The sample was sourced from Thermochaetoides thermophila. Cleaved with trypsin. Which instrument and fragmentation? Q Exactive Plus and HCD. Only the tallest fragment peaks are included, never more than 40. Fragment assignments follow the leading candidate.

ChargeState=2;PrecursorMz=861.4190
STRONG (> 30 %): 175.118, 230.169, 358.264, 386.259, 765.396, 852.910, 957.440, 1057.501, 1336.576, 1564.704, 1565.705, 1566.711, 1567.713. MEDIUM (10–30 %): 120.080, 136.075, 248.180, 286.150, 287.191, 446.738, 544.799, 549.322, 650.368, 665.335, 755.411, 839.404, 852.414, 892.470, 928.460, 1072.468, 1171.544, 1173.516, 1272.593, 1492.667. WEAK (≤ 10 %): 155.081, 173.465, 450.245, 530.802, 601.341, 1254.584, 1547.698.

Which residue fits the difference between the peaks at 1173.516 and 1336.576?
The gap equals 163.060 and corresponds to tyrosine (Y), which has a residue mass of 163.063.

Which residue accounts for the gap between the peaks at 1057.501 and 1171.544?
The residue matching the gap of 114.043 is asparagine (N), residue mass 114.043.

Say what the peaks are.
175.118: y1, 450.245: y3, 665.335: y5, 957.440: y7, 1072.468: y8, 1173.516: y9, 1336.576: y10, 287.191: b1, 386.259: b2, 549.322: b3, 650.368: b4, 765.396: b5, 928.460: b6, 1057.501: b7, 1171.544: b8, 1272.593: b9, 286.150: y2-NH3, 1254.584: b9-H2O, 358.264: a2, 852.414: prec-H2O++, 852.910: prec-NH3++, 120.080: immonium F, 136.075: immonium Y, 230.169: tag ion

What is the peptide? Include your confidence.
#1 (+229.16)-GVYTDYENTFQR (almost certain, 99%)

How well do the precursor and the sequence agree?
Calculated m/z 861.4203 implies an error of -1.5 ppm.

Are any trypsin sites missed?
Missed sites: 0.

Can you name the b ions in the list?
b1, b2, b3, b4, b5, b6, b7, b8 and b9.

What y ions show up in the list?
y1, y3, y5, y7, y8, y9 and y10.